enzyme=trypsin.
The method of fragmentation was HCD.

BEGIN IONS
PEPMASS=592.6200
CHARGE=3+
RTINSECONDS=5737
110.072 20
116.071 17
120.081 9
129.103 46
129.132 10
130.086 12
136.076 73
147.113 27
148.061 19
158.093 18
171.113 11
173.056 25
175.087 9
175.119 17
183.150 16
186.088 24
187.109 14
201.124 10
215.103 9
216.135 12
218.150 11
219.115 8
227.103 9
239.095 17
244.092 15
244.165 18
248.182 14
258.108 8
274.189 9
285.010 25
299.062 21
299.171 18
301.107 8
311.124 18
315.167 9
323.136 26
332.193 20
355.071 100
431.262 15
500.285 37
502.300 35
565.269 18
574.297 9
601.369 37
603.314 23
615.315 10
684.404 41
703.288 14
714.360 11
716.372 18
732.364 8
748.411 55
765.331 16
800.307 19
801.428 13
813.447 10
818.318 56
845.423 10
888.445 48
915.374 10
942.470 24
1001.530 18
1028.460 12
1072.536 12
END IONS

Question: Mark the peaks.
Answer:
147.113  y1 +K
218.150  y2 +A
332.193  y3 +N
431.262  y4 +V
502.300  y5 +A
601.369  y6 +V
748.411  y7 +M[Oxidation]
216.135  b2 +SK
703.288  b6
818.318  b7 +D
915.374  b8 +P
1028.460  b9 +I
129.103  y1-H2O
130.086  y1-NH3
201.124  y2-NH3
315.167  y3-NH3
684.404  y7-CH4SO
800.307  b7-H2O

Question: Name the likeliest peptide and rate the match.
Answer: SKNEEDDPIM[Oxidation]VAVNAK, probability 99%

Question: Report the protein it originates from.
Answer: Centrosomal protein of 290 kDa (CEP290, O15078), residues 294 to 309.

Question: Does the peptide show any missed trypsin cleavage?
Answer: 1; cleavage was missed after K2.

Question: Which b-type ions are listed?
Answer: b2, b6, b7, b8 and b9.